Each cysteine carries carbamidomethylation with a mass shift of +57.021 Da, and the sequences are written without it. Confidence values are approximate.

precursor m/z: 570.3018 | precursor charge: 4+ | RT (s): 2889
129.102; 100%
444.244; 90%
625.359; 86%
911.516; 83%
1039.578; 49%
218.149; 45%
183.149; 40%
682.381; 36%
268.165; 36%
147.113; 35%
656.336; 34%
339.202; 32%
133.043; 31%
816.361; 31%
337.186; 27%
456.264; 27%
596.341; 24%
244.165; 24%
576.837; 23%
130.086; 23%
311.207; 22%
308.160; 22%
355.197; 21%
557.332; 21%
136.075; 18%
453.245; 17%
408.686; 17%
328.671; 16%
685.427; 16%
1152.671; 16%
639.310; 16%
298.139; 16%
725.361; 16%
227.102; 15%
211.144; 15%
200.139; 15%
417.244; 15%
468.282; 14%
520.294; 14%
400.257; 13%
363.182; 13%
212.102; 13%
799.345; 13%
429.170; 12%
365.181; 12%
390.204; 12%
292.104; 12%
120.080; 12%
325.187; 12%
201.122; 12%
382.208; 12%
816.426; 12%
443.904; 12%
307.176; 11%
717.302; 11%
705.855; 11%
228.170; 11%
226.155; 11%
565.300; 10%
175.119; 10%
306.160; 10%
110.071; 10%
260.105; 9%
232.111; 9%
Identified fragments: 147.11 (y1) | 218.15 (y2) | 444.24 (y4) | 557.33 (y5) | 685.43 (y6) | 911.52 (y8) | 456.26 (y8²⁺) | 1039.58 (y10) | 520.29 (y10²⁺) | 1152.67 (y11) | 576.84 (y11²⁺) | 625.36 (y12²⁺) | 417.24 (y12³⁺) | 682.38 (y13²⁺) | 228.17 (b2) | 656.34 (b6) | 328.67 (b6²⁺) | 816.36 (b7) | 408.69 (b7²⁺) | 129.10 (y1-H2O) | 130.09 (y1-NH3) | 200.14 (y2-H2O) | 201.12 (y2-NH3) | 211.14 (b2-NH3) | 339.20 (b3-NH3) | 453.25 (b4-H2O) | 639.31 (b6-NH3) | 799.35 (b7-NH3) | 212.10 (internal NP) | 227.10 (internal PE) | 232.11 (internal CV-CO) | 260.11 (internal CV) | 268.17 (internal PLG) | 298.14 (internal APE) | 325.19 (internal NPL) | 337.19 (internal PEK-H2O) | 355.20 (internal PEK) | 382.21 (internal NPLG) | 429.17 (internal QDAN) | 468.28 (internal PEKL) | 565.30 (internal PLGAPE) | 133.04 (imm(C(cam)))
Best candidate: VKQDANCVNPLGAPEKLPEAK
Confidence: confident
Monoisotopic mass: 2277.1787 Da | Intensity explained: 77% | Bond coverage: 13 of 20 | Precursor neutral mass: 2277.178 Da | Stretches of unproven order: V1-K2, Q3-N6, G12-A13, P14-E15, P18-E19

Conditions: Sampled organism(s): Homo sapiens. The sample: clinical group: histologically normal; time: adult; material: CD8+ T cells; extract: SDS-PAGE gel protein fractionation; method: gel fractionation, LTQ Orbitrap Elite; fraction: 04. Protein cleavage by trypsin. Fragmentation | HCD.